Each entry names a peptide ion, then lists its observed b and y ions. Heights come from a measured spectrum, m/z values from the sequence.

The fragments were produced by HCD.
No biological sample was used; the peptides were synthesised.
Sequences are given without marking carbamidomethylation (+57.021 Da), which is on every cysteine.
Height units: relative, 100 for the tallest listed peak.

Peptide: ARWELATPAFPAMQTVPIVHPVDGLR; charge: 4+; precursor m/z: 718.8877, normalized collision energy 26
175.119;9 "y1"
288.203;2 "y2"
328.690;6 "y6++"
345.224;24 "y3"
397.219;15 "y7++"
414.722;8 "b7++"
446.754;4 "y8++"
460.251;6 "y4"
463.248;15 "b8++"
498.767;17 "b9++"
521.289;3 "y14+++"
543.267;4 "b4"
551.822;67 "y10++"
572.301;17 "b10++"
577.319;100 "y16+++"
601.356;21 "y11++"
620.827;10 "b11++"
626.342;23 "y17+++"
651.880;19 "y12++"
656.373;52 "y6"
682.372;11 "y19+++"
715.909;19 "y13++"
727.389;15 "b6"
781.430;22 "y14++"
793.432;29 "y7"
816.948;13 "y15++"
828.436;54 "b7"
843.442;6 "b23+++"
862.449;4 "b24+++"
865.475;62 "y16++"
882.468;4 "y24+++"
892.500;13 "y8"
925.489;6 "b8"
934.502;4 "y25+++"
939.009;7 "y17++"
996.526;57 "b9"
1102.637;67 "y10"
1143.595;57 "b10"

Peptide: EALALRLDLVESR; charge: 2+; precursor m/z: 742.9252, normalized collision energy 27
175.119;12 "y1"
201.087;5 "b2"
262.151;100 "y2"
314.171;6 "b3"
385.208;4 "b4"
391.194;5 "y3"
490.262;2 "y4"
498.292;3 "b5"
498.298;3 "b9++"
586.343;3 "y10++"
603.346;57 "y5"
642.885;2 "y11++"
678.404;45 "y12++"
718.373;7 "y6"
831.457;11 "y7"
882.504;55 "b8"
995.588;7 "b9"
1094.657;9 "b10"
1223.699;69 "b11"
1310.731;7 "b12"

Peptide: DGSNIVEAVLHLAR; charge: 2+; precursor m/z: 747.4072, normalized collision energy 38
173.056;22 "b2"
175.119;19 "y1"
246.156;12 "y2"
260.088;17 "b3"
359.240;15 "y3"
374.131;32 "b4"
390.248;1 "y7++"
454.769;1 "y8++"
487.215;25 "b5"
496.299;28 "y4"
504.303;2 "y9++"
586.283;2 "b6"
609.383;28 "y5"
708.452;21 "y6"
715.326;1 "b7"
779.489;51 "y7"
786.363;2 "b8"
908.531;85 "y8"
1007.600;100 "y9"
1120.684;15 "y10"
1234.727;4 "y11"
1321.759;1 "y12"

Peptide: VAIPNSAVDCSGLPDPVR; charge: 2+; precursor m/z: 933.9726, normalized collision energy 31
171.113;28 "b2"
175.119;14 "y1"
284.197;6 "b3"
371.240;100 "y3"
486.267;6 "y4"
495.293;4 "b5"
583.320;53 "y5"
696.404;4 "y6"
753.425;16 "y7"
792.378;65 "y15++"
840.457;18 "y8"
848.920;8 "y16++"
1000.488;40 "y9"
1115.515;72 "y10"
1214.583;44 "y11"
1285.620;24 "y12"
1372.653;27 "y13"
1486.695;10 "y14"
1583.748;60 "y15"

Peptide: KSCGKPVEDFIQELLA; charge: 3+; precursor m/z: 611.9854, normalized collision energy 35
203.139;56 "y2"
216.134;4 "b2"
316.223;1 "y3"
376.165;4 "b3"
379.205;1 "b7++"
433.186;4 "b4"
443.726;5 "b8++"
501.240;10 "b9++"
561.281;27 "b5"
574.774;52 "b10++"
631.316;67 "b11++"
658.334;2 "b6"
695.345;66 "b12++"
757.403;9 "b7"
759.867;100 "b13++"
816.409;17 "b14++"
886.445;9 "b8"
1001.472;5 "b9"
1148.541;7 "b10"
1261.625;12 "b11"

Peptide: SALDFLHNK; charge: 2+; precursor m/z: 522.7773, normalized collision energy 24
147.113;8 "y1"
159.076;41 "b2"
261.156;26 "y2"
272.160;19 "b3"
329.687;3 "y5++"
387.187;19 "b4"
398.215;19 "y3"
443.743;100 "y7++"
479.261;20 "y8++"
511.299;21 "y4"
534.256;9 "b5"
647.340;6 "b6"
658.367;27 "y5"
773.394;76 "y6"
784.399;15 "b7"
886.478;57 "y7"
898.442;5 "b8"

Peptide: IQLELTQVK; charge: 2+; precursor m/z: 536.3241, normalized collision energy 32
147.113;6 "y1"
242.150;62 "b2"
246.181;6 "y2"
355.234;5 "b3"
374.240;7 "y3"
415.753;1 "y7++"
475.287;19 "y4"
479.782;2 "y8++"
484.277;2 "b4"
588.372;20 "y5"
717.414;30 "y6"
830.498;100 "y7"
958.557;9 "y8"

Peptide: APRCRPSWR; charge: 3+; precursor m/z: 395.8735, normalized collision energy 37
169.097;8 "b2"
175.119;87 "y1"
273.145;12 "y4++"
321.169;16 "b5++"
325.198;8 "b3"
361.198;15 "y2"
413.211;10 "b7++"
431.211;48 "y6++"
448.230;42 "y3"
506.251;5 "b8++"
545.283;100 "y4"

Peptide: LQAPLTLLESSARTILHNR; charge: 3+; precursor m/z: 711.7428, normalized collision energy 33
175.119;15 "y1"
242.150;44 "b2"
313.187;13 "b3"
539.305;2 "y4"
577.823;5 "y10++"
642.344;7 "y11++"
698.886;11 "y12++"
755.428;8 "y13++"
805.952;21 "y14++"
911.021;100 "y16++"
946.539;79 "y17++"
1154.639;2 "y10"

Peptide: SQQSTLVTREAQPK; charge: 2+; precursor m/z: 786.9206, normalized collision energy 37
147.113;19 "y1"
216.098;55 "b2"
244.166;100 "y2"
344.156;13 "b3"
372.224;2 "y3"
431.188;2 "b4"
443.261;6 "y4"
571.830;2 "y10++"
679.375;10 "y12++"
728.405;8 "y6"
829.453;24 "y7"
928.521;32 "y8"
1001.537;2 "b9"
1041.605;22 "y9"
1130.580;7 "b10"
1142.653;22 "y10"
1201.617;13 "b11"
1229.685;47 "y11"
1329.676;46 "b12"
1357.743;22 "y12"